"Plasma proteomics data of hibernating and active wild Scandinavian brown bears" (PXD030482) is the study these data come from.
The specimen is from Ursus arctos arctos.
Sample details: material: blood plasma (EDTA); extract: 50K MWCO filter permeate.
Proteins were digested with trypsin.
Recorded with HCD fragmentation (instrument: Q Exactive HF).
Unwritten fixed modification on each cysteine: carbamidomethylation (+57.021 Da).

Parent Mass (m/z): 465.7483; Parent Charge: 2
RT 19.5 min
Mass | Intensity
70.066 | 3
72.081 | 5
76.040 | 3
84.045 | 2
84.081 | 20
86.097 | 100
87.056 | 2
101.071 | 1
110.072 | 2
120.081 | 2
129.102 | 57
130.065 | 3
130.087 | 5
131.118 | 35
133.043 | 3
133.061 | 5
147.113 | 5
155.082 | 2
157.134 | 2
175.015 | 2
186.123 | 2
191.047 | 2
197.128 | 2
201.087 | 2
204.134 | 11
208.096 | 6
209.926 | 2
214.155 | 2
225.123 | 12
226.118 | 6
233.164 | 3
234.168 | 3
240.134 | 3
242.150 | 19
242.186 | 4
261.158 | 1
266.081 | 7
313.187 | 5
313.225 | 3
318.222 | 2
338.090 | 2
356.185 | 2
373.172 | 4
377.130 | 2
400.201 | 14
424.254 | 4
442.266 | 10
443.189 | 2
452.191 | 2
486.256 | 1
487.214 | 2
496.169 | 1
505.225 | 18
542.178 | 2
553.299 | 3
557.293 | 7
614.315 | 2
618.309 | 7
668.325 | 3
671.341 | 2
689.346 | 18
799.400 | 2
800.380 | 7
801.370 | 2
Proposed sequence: LQALKEDGG (almost certain)
Molecular formula: C39H67N11O15; Calculated monoisotopic mass: 929.4818 Da; Backbone bonds with an ion: 6 of 8; From protein: Apolipoprotein A-I (APOA1, A0A452S0P0); Observed mass: 929.482 Da; Residues whose order the peaks leave open: L1-Q2, E6-D7
Ion assignments:
ion	m/z
y1	76.040
immonium E-H2O	84.045
immonium K-NH3	84.081
immonium L/I	86.097
immonium Q	101.071
y2	133.061
a2	214.155
b2-NH3	225.123
b2	242.150
int. LK	242.186
b3	313.187
int. ALK	313.225
int. KED	373.172
y4	377.130
y8-H2O++	400.201
int. ALKE	442.266
int. LKED	486.256
y5-H2O	487.214
y5	505.225
y6	618.309
y7-H2O	671.341
y7	689.346
y8-H2O	799.400
y8-NH3	800.380